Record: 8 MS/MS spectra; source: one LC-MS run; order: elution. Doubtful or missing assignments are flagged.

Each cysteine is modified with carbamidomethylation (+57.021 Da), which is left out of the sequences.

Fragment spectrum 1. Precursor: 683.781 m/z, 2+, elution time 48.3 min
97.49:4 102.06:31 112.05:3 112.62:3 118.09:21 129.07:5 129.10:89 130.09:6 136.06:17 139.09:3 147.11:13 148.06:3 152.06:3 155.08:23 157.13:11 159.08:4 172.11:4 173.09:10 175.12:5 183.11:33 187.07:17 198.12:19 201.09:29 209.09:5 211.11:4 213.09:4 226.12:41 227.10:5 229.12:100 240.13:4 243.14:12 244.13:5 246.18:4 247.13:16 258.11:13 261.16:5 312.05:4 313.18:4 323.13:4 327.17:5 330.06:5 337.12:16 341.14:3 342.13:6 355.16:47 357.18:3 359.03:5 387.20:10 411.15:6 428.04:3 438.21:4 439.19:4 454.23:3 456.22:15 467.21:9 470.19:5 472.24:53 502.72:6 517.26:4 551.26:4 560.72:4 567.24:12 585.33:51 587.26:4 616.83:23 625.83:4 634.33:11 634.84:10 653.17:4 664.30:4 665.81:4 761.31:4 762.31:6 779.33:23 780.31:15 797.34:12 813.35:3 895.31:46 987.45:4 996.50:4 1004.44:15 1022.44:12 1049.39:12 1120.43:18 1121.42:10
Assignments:
- y1, 118.09
- y2, 247.13
- y5, 472.24
- y6, 587.26
- y8, 813.35
- b2, 243.14
- b4, 387.20
- b8, 895.31
- b10, 1049.39
- b11, 1120.43
- b11^2, 560.72
- y2-H2O, 229.12
- y4-H2O, 357.18
- y5-H2O, 454.23
- b2-NH3, 226.12
- b5-H3PO4, 456.22
- b8-H3PO4, 797.34
- b11-H3PO4, 1022.44
- internal GAE, 258.11
- internal DPGA, 341.14
- internal PED, 342.13
- internal PGAE, 355.16
- imm. E, 102.06
Best hit: NKGSS(+79.97)PEDPGAEV (prob. 0.98)
Monoisotopic mass: 1365.5450 Da
Share of listed intensity explained: 44%
Bonds covered: 8 of 12
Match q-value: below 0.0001

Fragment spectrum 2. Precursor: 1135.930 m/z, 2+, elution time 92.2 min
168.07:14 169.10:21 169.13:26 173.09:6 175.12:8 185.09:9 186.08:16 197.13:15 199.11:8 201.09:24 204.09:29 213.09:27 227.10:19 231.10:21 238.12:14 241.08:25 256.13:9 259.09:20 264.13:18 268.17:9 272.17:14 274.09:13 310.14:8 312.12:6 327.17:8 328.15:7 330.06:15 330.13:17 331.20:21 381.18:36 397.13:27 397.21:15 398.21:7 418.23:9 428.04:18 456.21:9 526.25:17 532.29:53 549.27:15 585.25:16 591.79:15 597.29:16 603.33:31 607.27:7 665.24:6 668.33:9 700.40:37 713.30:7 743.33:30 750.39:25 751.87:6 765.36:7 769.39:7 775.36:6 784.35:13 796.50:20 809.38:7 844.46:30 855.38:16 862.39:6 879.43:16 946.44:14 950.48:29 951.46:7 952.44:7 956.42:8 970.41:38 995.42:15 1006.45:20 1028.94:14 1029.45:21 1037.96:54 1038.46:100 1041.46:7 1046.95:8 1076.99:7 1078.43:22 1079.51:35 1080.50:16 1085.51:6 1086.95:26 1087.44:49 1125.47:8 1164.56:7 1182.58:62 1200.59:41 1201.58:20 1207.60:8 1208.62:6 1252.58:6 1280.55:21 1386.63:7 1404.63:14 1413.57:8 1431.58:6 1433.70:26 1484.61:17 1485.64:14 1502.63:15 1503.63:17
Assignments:
- y1, 175.12
- y2, 272.17
- y4, 532.29
- y5, 603.33
- y6, 750.39
- y7, 879.43
- y8, 950.48
- y9, 1079.51
- y10, 1207.60
- y12, 1433.70
- y13-H3PO4^2, 751.87
- y14-H3PO4^2, 809.38
- prec-H3PO4^2, 1086.95
Best hit: S(+79.97)DGESDS(+79.97)PEKEAEFAPYPR (prob. 0.90) or SDGES(+79.97)DS(+79.97)PEKEAEFAPYPR (prob. 0.10)
Same sequence; the site is what is uncertain.
Monoisotopic mass: 2269.8454 Da
Share of listed intensity explained: 16%
Bonds covered: 10 of 18

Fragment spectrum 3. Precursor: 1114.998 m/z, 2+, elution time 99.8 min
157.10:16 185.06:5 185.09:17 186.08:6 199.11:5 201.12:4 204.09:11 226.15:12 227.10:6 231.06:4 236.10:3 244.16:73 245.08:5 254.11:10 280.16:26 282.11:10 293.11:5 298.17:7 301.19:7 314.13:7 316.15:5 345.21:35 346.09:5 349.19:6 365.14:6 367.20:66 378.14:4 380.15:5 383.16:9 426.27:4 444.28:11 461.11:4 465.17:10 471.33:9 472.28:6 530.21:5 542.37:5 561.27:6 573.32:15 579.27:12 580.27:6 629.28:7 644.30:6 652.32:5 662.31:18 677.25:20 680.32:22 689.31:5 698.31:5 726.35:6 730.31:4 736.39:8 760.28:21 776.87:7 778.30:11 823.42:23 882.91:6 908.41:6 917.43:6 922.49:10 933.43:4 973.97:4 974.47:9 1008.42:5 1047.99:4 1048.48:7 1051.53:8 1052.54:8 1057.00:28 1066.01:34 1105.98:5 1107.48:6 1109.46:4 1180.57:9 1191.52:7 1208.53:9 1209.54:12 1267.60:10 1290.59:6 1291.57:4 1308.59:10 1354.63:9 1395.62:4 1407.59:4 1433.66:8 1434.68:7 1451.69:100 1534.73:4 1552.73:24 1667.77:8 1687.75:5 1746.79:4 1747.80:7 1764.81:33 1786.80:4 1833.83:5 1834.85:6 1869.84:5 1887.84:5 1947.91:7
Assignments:
- y2, 244.16
- y3, 345.21
- y4, 444.28
- y5, 573.32
- y6, 736.39
- y7, 823.42
- y8, 922.49
- y9, 1051.53
- y10, 1180.57
- y11, 1267.60
- y12, 1354.63
- y13, 1451.69
- y13^2, 726.35
- y14, 1552.73
- y14^2, 776.87
- y15, 1667.77
- y16, 1764.81
- y16^2, 882.91
- b2, 185.09
- b3, 298.17
- b4, 465.17
- b6, 677.25
- b7, 778.30
- y2-H2O, 226.15
- y4-H2O, 426.27
- y14-H2O, 1534.73
- y16-H2O, 1746.79
- y17-H3PO4, 1833.83
- y17-H3PO4^2, 917.43
- y18-H3PO4^2, 973.97
- b3-H2O, 280.16
- b4-H3PO4, 367.20
- b6-H3PO4, 579.27
- b7-H3PO4, 680.32
- b7-H2O, 760.28
- b13-H3PO4, 1308.59
- b14-H3PO4, 1395.62
- b17-H3PO4, 1786.80
- b18-H3PO4, 1887.84
- a2, 157.10
- prec-H3PO4^2, 1066.01
- prec-H2O^2, 1105.98
- internal TP, 199.11
- internal VT, 201.12
- internal YE, 293.11
- internal PDT, 314.13
- internal EVS, 316.15
- internal PLS(+79.97), 378.14
- internal SYE, 380.15
- internal PSSEE, 530.21
- internal PSSEEV, 629.28
- y18-H3PO4^2 13C, 974.47
- y9 13C, 1052.54
- y16-H2O 13C, 1747.80
- y17-H3PO4 13C, 1834.85
Best hit: SPLS(+79.97)PDTPSSEEVSYEVTPK (prob. 0.98)
Monoisotopic mass: 2227.9774 Da
Share of listed intensity explained: 72%
Bonds covered: 17 of 19
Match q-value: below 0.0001

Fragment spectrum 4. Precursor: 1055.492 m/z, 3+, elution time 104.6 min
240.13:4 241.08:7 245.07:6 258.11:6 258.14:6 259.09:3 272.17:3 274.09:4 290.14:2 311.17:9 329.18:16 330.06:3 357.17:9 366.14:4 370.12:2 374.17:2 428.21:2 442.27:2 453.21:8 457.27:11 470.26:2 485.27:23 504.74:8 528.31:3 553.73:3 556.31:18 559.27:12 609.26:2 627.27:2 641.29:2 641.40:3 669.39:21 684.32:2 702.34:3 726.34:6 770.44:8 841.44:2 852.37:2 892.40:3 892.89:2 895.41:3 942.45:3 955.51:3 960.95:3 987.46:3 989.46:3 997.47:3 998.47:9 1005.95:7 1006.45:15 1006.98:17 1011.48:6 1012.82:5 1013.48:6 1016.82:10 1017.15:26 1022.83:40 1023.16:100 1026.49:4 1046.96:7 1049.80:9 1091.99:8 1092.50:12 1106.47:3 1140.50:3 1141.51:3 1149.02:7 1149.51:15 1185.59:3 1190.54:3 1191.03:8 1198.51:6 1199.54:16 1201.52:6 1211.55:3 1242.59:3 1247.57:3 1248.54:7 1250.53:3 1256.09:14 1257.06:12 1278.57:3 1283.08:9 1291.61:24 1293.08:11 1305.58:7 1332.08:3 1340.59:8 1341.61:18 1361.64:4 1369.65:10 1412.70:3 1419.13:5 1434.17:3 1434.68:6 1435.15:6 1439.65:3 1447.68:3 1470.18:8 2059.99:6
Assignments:
- y2, 290.14
- y3, 453.21
- y5, 627.27
- y6, 726.34
- y9^2, 553.73
- y24^2, 1248.54
- y26^2, 1340.59
- b3, 329.18
- b5, 485.27
- b6, 556.31
- b7, 669.39
- b8, 770.44
- b10, 955.51
- y5-H2O, 609.26
- y8-H3PO4, 852.37
- y9-H3PO4^2, 504.74
- y17-H3PO4^2, 892.40
- y20-H3PO4^2, 1005.95
- y22-H3PO4^2, 1091.99
- y23-H3PO4^2, 1149.02
- y24-H3PO4^2, 1199.54
- y25-H3PO4^2, 1256.09
- y26-H3PO4^2, 1291.61
- y26-NH3^2, 1332.08
- y28-H3PO4^2, 1369.65
- y29-H3PO4^2, 1434.17
- b3-H2O, 311.17
- b25-NH3^2, 1211.55
- a5, 457.27
- a6, 528.31
- a7, 641.40
- prec-H3PO4^3, 1022.83
- prec-NH3^3, 1049.80
- internal AEG, 258.11
- internal AEGV, 357.17
- y20-H3PO4^2 13C, 1006.45
- prec-H3PO4^3 13C, 1023.16
- y23-H3PO4^2 13C, 1149.51
- y29-H3PO4^2 13C, 1434.68
Best hit: KAEGVALTNATGAVESTSQAGDRGS(+79.97)VSSYDR (prob. 0.90)
Monoisotopic mass: 3163.4419 Da
Share of listed intensity explained: 58%
Bonds covered: 11 of 30

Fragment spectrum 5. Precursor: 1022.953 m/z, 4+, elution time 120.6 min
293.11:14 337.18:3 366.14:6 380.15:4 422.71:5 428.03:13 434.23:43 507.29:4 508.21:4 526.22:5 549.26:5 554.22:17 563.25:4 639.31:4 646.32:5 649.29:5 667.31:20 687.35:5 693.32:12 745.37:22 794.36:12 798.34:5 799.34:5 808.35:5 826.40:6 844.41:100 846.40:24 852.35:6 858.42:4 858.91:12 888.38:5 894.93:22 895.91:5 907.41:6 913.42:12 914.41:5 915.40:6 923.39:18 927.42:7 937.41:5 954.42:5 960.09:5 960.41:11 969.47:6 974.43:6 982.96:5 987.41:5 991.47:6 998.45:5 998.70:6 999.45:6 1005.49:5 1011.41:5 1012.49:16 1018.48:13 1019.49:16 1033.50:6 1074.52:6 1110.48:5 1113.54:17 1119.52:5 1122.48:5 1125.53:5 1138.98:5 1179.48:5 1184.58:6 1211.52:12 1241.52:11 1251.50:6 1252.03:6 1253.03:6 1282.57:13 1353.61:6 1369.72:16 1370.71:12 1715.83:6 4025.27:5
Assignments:
- y4, 434.23
- y5, 549.26
- y8, 844.41
- y8^2, 422.71
- y9, 1011.41
- y10, 1110.48
- y11, 1211.52
- y12, 1282.57
- y13, 1353.61
- y15^2, 794.36
- y17^2, 907.41
- y21^2, 1122.48
- b5, 554.22
- b6, 667.31
- b7, 798.34
- b11, 1241.52
- b15^2, 852.35
- b17^2, 923.39
- b27^3, 960.09
- y8-H2O, 826.40
- y10-H3PO4, 1012.49
- y11-H3PO4, 1113.54
- y12-H3PO4, 1184.58
- y15-H3PO4^2, 745.37
- y17-H3PO4, 1715.83
- y17-H3PO4^2, 858.42
- b6-H2O, 649.29
- a5, 526.22
- a6, 639.31
- prec-H3PO4^4, 998.45
- prec-H3PO4^4 13C, 998.70
Best hit: EETGHLMQAEDTSHHAAPM(+15.99)SVPEPHAATVS(+79.97)PPTDGTTR (prob. 0.90)
Monoisotopic mass: 4087.7677 Da
Share of listed intensity explained: 53%
Bonds covered: 16 of 37
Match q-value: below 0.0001

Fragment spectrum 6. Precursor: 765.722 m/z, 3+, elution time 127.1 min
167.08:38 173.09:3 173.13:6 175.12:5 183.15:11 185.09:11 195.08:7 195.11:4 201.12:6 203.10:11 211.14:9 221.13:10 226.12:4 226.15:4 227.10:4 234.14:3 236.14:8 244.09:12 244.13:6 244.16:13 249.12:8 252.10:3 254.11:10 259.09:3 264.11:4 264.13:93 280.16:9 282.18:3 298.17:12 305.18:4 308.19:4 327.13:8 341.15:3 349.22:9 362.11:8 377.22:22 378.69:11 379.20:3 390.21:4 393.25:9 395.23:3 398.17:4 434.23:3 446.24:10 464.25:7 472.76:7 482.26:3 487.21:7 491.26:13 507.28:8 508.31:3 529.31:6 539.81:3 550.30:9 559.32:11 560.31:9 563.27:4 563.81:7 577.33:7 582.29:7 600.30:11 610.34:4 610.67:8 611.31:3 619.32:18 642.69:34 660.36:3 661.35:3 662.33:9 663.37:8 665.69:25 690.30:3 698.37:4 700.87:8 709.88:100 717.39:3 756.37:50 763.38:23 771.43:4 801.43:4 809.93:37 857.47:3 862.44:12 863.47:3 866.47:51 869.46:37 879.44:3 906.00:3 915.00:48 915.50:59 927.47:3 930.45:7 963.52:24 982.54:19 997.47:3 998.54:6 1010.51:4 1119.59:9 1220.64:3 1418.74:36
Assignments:
- y1, 175.12
- y4, 390.21
- y5, 491.26
- y6, 619.32
- y7, 756.37
- y7^2, 378.69
- y8, 869.46
- y9, 982.54
- y10, 1119.59
- y10^2, 560.31
- y11, 1220.64
- y12^2, 661.35
- y13, 1418.74
- y13^2, 709.88
- y15^2, 809.93
- y16^2, 866.47
- y17^2, 915.00
- y18^2, 963.52
- y18^3, 642.69
- b2, 203.10
- y13-H2O^2, 700.87
- y15-NH3^2, 801.43
- y16-H2O^2, 857.47
- y17-H2O^2, 906.00
- b2-H2O, 185.09
- internal TA, 173.09
- internal LS-CO, 173.13
- internal PL-CO, 183.15
- internal PP, 195.11
- internal LS, 201.12
- internal PL, 211.14
- internal PLS-H2O, 280.16
- internal PLS, 298.17
- internal PPL, 308.19
- internal S(+79.97)PP, 362.11
- internal PPLS, 395.23
- internal PPLSI, 508.31
- internal PTTHL, 550.30
- y17^2 13C, 915.50
Best hit: TTS(+79.97)PPLSIPTTHLIHQTAGSR (prob. 0.65) or TT(+79.97)SPPLSIPTTHLIHQTAGSR (prob. 0.15) or T(+79.97)TSPPLSIPTTHLIHQTAGSR (prob. 0.15)
Same sequence; the site is what is uncertain.

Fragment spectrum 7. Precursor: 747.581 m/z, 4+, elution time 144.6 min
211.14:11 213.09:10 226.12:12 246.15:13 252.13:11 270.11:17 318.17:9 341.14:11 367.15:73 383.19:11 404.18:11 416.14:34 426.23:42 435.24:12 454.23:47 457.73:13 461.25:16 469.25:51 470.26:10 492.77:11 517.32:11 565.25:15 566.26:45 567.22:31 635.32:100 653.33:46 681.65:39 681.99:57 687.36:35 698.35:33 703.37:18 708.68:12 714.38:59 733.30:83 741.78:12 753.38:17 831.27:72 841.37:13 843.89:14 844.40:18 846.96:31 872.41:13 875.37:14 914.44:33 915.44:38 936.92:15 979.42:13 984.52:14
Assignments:
- y2, 246.15
- y5, 567.22
- y7, 831.27
- y7^2, 416.14
- b3, 226.12
- b4, 341.14
- b5, 454.23
- b17^2, 843.89
- b18^2, 936.92
- y5-H3PO4, 469.25
- y7-H3PO4, 733.30
- y7-H3PO4^2, 367.15
- y9-H3PO4, 875.37
- a5, 426.23
- internal GPD, 270.11
- internal GPDL, 383.19
- b17^2 13C, 844.40
Best hit: AGPDLPSLPSHALEDEGWAAAAPS(+79.97)PGS(+79.97)AR (prob. 0.90)
Monoisotopic mass: 2986.2899 Da
Share of listed intensity explained: 42%
Bonds covered: 8 of 28
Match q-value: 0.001

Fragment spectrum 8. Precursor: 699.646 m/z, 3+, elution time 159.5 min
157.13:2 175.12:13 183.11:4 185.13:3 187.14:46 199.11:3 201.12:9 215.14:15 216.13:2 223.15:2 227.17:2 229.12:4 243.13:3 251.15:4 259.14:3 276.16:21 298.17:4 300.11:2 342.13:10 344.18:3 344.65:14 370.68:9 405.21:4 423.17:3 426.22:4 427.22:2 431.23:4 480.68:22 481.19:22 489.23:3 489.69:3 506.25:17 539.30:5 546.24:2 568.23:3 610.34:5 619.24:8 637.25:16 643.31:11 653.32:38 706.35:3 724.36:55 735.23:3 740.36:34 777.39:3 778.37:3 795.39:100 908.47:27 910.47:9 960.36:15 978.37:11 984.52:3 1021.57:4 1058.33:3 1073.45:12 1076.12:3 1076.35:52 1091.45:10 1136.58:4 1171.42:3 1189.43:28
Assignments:
- y1, 175.12
- y2, 276.16
- y3, 405.21
- y4, 506.25
- y5, 653.32
- y6, 724.36
- y7, 795.39
- y8, 908.47
- y9, 1021.57
- y10, 1136.58
- b2, 251.15
- b5, 568.23
- b6, 735.23
- b9, 1076.35
- b10, 1189.43
- y2-NH3, 259.14
- y4-NH3, 489.23
- y6-H2O, 706.35
- y7-NH3, 778.37
- b6-H3PO4, 637.25
- b9-H3PO4, 978.37
- b9-H2O, 1058.33
- b9-H3PO4^2, 489.69
- b10-H3PO4, 1091.45
- b10-H2O, 1171.42
- a2, 223.15
- internal IA-CO, 157.13
- internal IA, 185.13
- internal ID-CO, 201.12
- internal LI, 227.17
- internal ID, 229.12
- internal PED, 342.13
Best hit: HIDDSS(+79.97)PEDLIAAFTETR (prob. 0.95)
Monoisotopic mass: 2095.9099 Da
Share of listed intensity explained: 63%
Bonds covered: 13 of 17
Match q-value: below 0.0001

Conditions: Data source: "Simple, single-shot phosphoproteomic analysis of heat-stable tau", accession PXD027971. The study covers Macaca mulatta and Rattus norvegicus. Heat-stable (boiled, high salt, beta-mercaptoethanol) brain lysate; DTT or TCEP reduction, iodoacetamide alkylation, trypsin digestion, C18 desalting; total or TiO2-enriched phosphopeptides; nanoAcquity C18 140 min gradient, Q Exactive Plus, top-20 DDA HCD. Sample conditions: material: dorsolateral prefrontal cortex; time: 15.5 years of age; age group: young; extract: heat-stable fraction, TiO2 phosphopeptide enrichment. Proteins were subjected to digestion with trypsin.